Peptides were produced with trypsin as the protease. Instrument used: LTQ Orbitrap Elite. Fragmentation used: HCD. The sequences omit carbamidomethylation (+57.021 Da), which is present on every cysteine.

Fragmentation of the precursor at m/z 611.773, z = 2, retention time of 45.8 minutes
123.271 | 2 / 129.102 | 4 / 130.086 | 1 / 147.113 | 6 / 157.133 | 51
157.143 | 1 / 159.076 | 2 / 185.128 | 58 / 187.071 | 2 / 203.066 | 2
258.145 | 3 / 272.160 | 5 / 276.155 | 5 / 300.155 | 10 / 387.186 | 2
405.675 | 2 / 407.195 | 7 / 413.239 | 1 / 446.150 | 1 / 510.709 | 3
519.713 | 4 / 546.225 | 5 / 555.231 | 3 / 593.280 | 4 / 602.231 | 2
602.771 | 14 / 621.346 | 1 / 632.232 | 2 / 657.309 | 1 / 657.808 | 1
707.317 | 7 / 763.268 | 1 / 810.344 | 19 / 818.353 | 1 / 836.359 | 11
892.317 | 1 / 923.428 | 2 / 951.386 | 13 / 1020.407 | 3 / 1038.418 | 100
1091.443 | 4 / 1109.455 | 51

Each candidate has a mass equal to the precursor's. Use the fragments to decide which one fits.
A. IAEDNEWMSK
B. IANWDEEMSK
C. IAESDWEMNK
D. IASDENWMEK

D - IASDENWMEK. b and y ions with a match: 6 for A, 6 for B, 7 for C and 14 for D.

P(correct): 99%
What each peak is: 129.102 is y1-H2O | 130.086 is y1-NH3 | 147.113 is y1 | 157.133 is a2 | 159.076 is int. AS | 185.128 is b2 | 203.066 is int. SD | 258.145 is y2-H2O | 272.160 is b3 | 276.155 is y2 | 387.186 is b4 | 407.195 is y3 | 446.150 is int. SDEN | 510.709 is y8-H2O^2 | 519.713 is y8^2 | 546.225 is y9-H2O^2 | 555.231 is y9^2 | 593.280 is y4 | 602.771 is parent-H2O^2 | 707.317 is y5 | 818.353 is y6-H2O | 836.359 is y6 | 951.386 is y7 | 1020.407 is y8-H2O | 1038.418 is y8 | 1091.443 is y9-H2O | 1109.455 is y9